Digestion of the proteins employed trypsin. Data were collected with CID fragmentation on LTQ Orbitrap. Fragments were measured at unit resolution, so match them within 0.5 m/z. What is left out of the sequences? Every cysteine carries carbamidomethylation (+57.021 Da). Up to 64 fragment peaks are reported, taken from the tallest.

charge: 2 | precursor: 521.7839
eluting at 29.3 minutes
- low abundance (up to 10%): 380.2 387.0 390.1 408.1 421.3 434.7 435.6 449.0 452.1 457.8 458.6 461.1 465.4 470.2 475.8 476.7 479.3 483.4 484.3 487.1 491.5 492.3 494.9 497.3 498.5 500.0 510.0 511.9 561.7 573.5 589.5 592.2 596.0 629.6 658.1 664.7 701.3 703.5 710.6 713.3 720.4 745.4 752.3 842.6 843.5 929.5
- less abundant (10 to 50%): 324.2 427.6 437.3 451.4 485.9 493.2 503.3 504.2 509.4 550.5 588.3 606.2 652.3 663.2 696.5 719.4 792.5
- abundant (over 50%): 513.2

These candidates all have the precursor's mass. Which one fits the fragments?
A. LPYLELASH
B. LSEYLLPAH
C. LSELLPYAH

It is B, LSEYLLPAH. Tally of matched b and y ions: 4 for A, 11 for B and 7 for C.

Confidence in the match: 99%
Peak assignments: 324.2 = y3, 437.3 = y4, 493.2 = b4, 513.2 = precursor-H2O²⁺, 550.5 = y5, 588.3 = b5-H2O, 589.5 = b5-H2O M+1, 606.2 = b5, 713.3 = y6, 719.4 = b6, 720.4 = b6 M+1, 842.6 = y7, 843.5 = y7 M+1, 929.5 = y8